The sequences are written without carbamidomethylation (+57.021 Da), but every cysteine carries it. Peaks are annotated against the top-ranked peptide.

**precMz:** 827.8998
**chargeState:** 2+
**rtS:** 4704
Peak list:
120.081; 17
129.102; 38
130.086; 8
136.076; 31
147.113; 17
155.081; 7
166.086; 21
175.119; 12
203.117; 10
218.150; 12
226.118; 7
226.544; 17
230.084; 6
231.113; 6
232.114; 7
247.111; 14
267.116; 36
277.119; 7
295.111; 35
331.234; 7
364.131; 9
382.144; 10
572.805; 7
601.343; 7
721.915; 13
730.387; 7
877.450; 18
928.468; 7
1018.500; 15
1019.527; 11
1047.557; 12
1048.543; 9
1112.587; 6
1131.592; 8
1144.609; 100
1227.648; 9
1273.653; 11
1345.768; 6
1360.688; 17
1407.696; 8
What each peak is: {"120.08": "imm(F)", "155.08": "int PG", "175.12": "y1", "231.11": "b2-64", "267.12": "a2", "277.12": "int FE", "295.11": "b2", "364.13": "b3-18", "382.14": "b3", "572.81": "y10(2+)", "601.34": "y5", "730.39": "y6", "877.45": "y7", "1047.56": "y9", "1144.61": "y10", "1273.65": "y11", "1360.69": "y12"}
Match: M(ox)FSEPGLFENLAQR
ID confidence: 99%
Mods: oxidation on M1 | Molecular formula: C73H111N19O23S | Calculated monoisotopic mass: 1653.7821 Da | Error: +1.8 ppm | Matched intensity: 53% | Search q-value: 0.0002 | Organism: Fervidobacterium pennivorans
Probable second peptide in the scan: VM(ox)FEIGGVDEETAIK (2+), giving y1 147.11, b2 247.11, y3 331.23, y10 1018.50, y11 1131.59, y13 1407.70

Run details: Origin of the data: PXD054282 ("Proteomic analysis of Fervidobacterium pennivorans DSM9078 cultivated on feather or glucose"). This one is from Fervidobacterium pennivorans DSM 9078. Experimental condition: strain: DSM 9078; genome: CP003260. The enzyme used for digestion was trypsin. Measured on Orbitrap Exploris 480.